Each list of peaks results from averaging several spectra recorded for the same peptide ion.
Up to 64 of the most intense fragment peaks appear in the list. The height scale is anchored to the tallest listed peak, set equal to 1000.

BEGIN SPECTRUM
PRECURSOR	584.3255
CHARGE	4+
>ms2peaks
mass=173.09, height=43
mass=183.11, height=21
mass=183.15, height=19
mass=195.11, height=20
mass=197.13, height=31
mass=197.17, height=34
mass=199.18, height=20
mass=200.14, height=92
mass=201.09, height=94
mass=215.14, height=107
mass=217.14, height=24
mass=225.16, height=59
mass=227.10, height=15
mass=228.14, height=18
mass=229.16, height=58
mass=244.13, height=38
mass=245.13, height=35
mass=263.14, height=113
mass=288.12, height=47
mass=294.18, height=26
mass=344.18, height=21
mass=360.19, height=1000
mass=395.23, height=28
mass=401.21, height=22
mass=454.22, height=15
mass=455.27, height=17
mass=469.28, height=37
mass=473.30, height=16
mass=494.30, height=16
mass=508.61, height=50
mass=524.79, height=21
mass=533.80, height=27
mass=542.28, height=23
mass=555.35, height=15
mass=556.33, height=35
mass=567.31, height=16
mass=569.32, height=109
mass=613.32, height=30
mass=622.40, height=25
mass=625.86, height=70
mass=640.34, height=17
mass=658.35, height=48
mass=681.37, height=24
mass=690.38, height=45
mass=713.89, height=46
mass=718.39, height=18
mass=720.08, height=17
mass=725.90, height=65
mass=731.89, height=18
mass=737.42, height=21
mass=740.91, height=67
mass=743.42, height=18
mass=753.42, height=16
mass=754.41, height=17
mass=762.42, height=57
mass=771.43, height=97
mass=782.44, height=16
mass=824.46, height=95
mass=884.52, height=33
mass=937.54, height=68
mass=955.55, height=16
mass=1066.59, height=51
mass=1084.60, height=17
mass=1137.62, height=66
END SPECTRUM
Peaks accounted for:
294.18 y2 +FK
395.23 y3 +T
494.30 y4 +V
622.40 y5 +K
737.42 y6 +D
824.46 y7 +S
937.54 y8 +L
469.28 y8²⁺
1066.59 y9 +E
533.80 y9²⁺
1137.62 y10 +A
569.32 y10²⁺
625.86 y11²⁺ +I
690.38 y12²⁺ +E
725.90 y13²⁺ +A
782.44 y14²⁺ +L
288.12 b3 +SAE
401.21 b4 +I
658.35 b6 +KE
771.43 b7 +L
884.52 b8 +L
955.55 b9 +A
1084.60 b10 +E
524.79 y9-H2O²⁺
681.37 y12-H2O²⁺
640.34 b6-H2O
753.42 b7-H2O
173.09 int(AE-CO)
201.09 int(AE)
244.13 int(DK)
Matches:
1. SAEIKELLAEIAELSDKVTFK: 0.99
Formula: C105H176N24O35 | Calculated mass: 2333.2730 Da | Organism: Escherichia coli | Order taken from the database: S1-E3, K5-E6, F20-K21

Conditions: Material from Escherichia coli was analysed. Spectra were acquired by HCD fragmentation.